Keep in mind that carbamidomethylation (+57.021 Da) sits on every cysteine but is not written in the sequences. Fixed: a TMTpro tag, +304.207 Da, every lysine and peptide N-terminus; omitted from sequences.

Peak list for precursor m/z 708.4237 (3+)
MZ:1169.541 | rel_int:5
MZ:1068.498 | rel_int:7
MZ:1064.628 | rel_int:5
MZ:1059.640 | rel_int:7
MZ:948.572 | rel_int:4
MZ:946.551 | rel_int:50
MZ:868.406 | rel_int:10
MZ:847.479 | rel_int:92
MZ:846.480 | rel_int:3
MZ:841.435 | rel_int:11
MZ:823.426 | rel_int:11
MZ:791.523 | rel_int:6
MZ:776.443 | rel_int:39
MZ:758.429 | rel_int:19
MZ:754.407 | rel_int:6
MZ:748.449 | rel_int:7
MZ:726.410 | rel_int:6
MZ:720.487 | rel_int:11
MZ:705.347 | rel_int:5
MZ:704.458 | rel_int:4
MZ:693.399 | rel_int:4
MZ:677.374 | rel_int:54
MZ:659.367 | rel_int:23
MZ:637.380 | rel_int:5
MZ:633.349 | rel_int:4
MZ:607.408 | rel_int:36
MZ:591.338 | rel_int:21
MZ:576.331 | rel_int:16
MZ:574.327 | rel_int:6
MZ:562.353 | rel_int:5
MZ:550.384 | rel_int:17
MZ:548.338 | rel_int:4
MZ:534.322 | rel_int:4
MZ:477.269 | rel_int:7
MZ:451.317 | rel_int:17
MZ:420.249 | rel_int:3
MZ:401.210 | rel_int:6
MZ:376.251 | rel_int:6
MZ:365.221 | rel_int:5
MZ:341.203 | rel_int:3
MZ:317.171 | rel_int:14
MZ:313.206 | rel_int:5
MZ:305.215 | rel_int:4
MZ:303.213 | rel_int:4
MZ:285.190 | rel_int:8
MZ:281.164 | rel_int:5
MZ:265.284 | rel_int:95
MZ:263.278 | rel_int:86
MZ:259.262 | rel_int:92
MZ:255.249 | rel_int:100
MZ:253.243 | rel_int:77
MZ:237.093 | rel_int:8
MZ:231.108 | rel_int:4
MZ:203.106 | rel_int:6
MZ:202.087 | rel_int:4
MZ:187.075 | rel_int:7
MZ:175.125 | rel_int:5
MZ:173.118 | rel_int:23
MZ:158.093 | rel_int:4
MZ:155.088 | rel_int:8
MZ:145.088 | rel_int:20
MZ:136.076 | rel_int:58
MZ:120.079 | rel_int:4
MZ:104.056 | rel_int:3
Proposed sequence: DGVTVAVISGEALGVK
Confidence in the match: 0.99
Not ruled out: none
Modified residues: only the fixed ones | Elemental formula: C82[13C]14H165N19[15N]4O29 | Calculated monoisotopic mass: 2122.2495 Da | Intensity explained: 35% | Cleavages seen: 13 of 15 | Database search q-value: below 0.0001 | Observed mass: 2122.249 Da | Order taken from the database: S9-E11
Peak assignments: whole tag (305.22); b1 (420.25); y1 (451.32); b2 (477.27); a3 (548.34); y2 (550.38); b3 (576.33); y3 (607.41); b4-H2O (659.37); b4 (677.37); y4 (720.49); a5 (748.45); b5-H2O (758.43); b5 (776.44); y5 (791.52); b6 (847.48); b7 (946.55); b8 (1059.64); y8 (1064.63)

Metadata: Source species: Cricetulus griseus. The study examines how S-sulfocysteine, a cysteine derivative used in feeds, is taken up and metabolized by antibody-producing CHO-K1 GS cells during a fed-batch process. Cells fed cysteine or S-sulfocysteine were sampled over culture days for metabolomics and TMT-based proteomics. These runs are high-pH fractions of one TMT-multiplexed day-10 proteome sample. Sample conditions: run type: fraction series; strain: CHO-K1 GS; material: cells; extract: tryptic peptides, high pH reversed-phase fraction; fraction: fraction 3. The sample was digested using trypsin. Acquired on timsTOF Pro.